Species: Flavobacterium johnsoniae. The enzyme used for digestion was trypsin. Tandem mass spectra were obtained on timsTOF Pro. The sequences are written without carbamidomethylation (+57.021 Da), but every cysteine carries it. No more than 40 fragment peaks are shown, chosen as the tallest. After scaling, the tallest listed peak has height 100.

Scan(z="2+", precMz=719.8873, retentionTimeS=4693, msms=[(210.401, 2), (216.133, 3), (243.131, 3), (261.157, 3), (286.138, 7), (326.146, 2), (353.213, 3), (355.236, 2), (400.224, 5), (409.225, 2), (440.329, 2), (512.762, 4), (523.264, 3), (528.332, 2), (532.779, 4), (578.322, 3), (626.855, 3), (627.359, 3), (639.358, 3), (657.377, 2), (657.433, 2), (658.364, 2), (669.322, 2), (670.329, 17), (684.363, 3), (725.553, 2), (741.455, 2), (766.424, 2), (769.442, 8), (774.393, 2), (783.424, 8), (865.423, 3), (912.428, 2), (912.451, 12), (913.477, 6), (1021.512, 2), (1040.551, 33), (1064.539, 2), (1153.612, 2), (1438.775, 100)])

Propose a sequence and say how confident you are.
ADVLKEIFNSFR
Match confidence: very strong, 99%

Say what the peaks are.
{"b(3)": 286.138, "y(3)": 409.225, "y(4)": 523.264, "y(10)(2+)": 626.855, "y(10)(2+)+i": 627.359, "y(5)": 670.329, "y(11)(2+)": 684.363, "b(7)": 769.442, "y(6)": 783.424, "y(7)": 912.451, "y(8)": 1040.551, "parent": 1438.775}

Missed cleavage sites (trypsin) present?
1, namely after K5.

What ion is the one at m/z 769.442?
m/z 769.442 is assigned as b(7), that is, the first 7 residues (ADVLKEI), charge 1+.